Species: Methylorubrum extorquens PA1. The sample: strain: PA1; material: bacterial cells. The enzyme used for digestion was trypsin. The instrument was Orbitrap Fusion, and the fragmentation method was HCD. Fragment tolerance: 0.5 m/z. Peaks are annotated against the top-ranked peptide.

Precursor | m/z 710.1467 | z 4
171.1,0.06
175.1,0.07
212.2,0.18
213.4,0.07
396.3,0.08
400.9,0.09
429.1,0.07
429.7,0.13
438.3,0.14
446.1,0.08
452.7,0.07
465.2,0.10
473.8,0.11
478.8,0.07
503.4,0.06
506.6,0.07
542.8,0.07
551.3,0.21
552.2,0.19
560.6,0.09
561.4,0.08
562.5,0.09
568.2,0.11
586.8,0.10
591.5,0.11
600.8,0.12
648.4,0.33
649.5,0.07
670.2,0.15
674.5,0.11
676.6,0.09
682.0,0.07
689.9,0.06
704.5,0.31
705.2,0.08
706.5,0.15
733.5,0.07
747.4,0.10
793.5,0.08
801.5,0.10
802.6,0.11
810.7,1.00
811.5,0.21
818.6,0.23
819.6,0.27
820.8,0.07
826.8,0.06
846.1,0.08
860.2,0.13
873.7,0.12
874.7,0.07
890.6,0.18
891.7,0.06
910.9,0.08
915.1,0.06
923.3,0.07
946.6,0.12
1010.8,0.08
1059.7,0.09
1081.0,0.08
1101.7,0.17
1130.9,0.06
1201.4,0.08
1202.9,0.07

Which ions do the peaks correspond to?
y1 at 175.1; y5 at 561.4; y6 at 648.4; y7 at 747.4; y8 at 818.6; y9 at 946.6; y9^2 at 473.8; y10 at 1059.7; y13^2 at 670.2; y16^2 at 810.7; y17^2 at 860.2; b5 at 591.5; b6 at 706.5; b7 at 819.6; b8 at 890.6; b8^2 at 446.1; b10^2 at 560.6; b7-NH3 at 802.6; b10-H2O at 1101.7; y6 iso1 at 649.5; b7 iso1 at 820.8; b8 iso1 at 891.7

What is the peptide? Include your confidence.
1. NIHIIDLAQTVPALHAALQAVSDTVAR, probability 99%

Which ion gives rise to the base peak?
The peak at m/z 810.7 comes from y16^2, that is, the last 16 residues (PALHAALQAVSDTVAR), charge 2+.

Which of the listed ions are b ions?
b5, b6, b7, b8 and b10.

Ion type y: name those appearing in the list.
y1, y5, y6, y7, y8, y9, y10, y13, y16 and y17.

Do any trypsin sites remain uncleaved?
None were missed.